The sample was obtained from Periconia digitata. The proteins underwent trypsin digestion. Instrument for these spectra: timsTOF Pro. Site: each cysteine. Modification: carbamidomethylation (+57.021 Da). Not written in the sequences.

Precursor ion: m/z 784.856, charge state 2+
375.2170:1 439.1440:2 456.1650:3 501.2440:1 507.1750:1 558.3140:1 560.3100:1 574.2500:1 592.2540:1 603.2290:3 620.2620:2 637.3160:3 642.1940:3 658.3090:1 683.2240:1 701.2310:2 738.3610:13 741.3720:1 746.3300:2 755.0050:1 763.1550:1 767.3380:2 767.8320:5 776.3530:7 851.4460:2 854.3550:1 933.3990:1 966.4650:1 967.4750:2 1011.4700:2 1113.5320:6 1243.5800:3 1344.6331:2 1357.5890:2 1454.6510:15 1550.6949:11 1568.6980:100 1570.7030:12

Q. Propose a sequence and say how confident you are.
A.
  NPDEFDITDFVEK [99%]

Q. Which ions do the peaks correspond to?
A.
ion	m/z
parent	1568.6980
y(12)	1454.6510
y(6)	738.3610
parent-NH3 2+	776.3530
y(9)	1113.5320
b(5)	603.2290
b(4)	456.1650
y(5)	637.3160
y(7)	851.4460
b(4)-NH3	439.1440
y(11)	1357.5890
b(6)-NH3	701.2310
y(8)	966.4650
y(3)	375.2170

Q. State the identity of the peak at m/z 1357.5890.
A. The ion y(11) accounts for m/z 1357.5890: the last 11 residues (DEFDITDFVEK), charge 1+.

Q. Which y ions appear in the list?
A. y3, y5, y6, y7, y8, y9, y11 and y12.